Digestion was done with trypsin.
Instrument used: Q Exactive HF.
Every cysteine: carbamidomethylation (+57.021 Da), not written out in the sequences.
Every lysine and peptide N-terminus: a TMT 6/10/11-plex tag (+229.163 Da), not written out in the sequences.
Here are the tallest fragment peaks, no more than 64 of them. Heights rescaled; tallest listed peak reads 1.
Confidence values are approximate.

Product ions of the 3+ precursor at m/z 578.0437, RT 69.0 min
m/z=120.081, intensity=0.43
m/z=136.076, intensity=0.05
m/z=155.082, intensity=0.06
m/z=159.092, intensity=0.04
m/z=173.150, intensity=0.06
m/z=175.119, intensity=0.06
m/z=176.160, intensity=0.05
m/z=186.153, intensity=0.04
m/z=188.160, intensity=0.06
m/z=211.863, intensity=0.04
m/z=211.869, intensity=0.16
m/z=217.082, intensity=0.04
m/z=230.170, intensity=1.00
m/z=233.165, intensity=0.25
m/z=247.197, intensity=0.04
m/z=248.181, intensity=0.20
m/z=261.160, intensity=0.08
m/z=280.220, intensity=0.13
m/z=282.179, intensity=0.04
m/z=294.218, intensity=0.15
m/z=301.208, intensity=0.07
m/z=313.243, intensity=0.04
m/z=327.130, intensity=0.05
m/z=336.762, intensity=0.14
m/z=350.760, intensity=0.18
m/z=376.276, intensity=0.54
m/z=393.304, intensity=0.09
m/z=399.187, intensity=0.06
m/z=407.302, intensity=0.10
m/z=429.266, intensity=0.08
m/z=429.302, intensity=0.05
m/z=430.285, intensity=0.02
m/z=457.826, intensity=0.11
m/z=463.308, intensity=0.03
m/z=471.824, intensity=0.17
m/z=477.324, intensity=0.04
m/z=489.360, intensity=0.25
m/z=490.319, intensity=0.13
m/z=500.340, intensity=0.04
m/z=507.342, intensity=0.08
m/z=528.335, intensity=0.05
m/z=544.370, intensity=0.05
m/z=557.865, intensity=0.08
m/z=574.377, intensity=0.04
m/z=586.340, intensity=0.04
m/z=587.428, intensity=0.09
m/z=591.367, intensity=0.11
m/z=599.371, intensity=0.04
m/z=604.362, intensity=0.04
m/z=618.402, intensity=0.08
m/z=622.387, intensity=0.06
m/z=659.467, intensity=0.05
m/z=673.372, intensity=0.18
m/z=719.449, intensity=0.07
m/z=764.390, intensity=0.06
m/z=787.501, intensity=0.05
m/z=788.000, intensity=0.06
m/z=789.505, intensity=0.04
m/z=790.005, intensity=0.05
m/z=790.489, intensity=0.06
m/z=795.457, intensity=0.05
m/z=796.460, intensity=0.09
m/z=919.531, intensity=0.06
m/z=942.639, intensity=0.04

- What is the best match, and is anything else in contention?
  KLLEATELK
Reliability: 0.99

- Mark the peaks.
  [(230.170, "tag ion"), (294.218, "b1++"), (350.760, "b2++"), (376.276, "y1"), (407.302, "b3++"), (463.308, "b4-NH3++"), (471.824, "b4++"), (489.360, "y2"), (507.342, "b5++"), (557.865, "b6++"), (587.428, "b1"), (618.402, "y3"), (622.387, "b7++"), (719.449, "y4"), (790.489, "y5"), (919.531, "y6"), (942.639, "b4")]